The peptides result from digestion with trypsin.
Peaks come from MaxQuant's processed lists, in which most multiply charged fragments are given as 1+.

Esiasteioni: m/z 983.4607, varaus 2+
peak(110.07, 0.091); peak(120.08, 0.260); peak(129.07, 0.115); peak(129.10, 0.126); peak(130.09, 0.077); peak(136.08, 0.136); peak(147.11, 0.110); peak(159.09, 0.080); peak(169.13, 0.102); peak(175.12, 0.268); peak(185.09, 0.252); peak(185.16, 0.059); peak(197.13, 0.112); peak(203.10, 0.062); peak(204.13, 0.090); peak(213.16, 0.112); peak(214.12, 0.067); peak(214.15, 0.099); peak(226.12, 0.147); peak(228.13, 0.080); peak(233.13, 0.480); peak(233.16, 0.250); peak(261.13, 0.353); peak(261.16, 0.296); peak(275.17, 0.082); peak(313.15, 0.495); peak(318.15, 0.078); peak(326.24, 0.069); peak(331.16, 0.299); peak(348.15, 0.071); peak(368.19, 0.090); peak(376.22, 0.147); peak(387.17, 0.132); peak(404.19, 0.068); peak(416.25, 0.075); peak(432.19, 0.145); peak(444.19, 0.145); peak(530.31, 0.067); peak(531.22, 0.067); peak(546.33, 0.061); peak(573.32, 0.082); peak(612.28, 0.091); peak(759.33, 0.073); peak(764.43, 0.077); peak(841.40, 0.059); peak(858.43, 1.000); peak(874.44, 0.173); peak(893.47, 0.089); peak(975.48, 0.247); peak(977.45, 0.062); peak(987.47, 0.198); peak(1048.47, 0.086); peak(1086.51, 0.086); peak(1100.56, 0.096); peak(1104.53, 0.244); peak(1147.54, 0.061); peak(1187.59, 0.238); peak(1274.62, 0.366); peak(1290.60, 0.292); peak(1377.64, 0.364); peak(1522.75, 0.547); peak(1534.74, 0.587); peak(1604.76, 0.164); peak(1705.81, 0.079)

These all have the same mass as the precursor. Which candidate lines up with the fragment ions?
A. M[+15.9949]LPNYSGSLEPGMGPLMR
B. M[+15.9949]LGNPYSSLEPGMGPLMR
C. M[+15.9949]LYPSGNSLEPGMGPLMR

B - M[+15.9949]LGNPYSSLEPGMGPLMR. Looking at matched b and y ions, we get 8 for A, 12 for B and 8 for C.

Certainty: secure, 99%
Interpreted peaks:
- 136.08: imm Y
- 175.12: y1
- 197.13: b2-CH4SO
- 233.13: a2
- 261.13: b2
- 318.15: b3
- 348.15: internal PYS
- 368.19: b4-CH4SO
- 404.19: a4
- 432.19: b4
- 573.32: y5
- 841.40: y8-NH3
- 858.43: y8
- 987.47: y9
- 1100.56: y10
- 1187.59: y11
- 1274.62: y12
- 1534.74: y14
- 1705.81: y16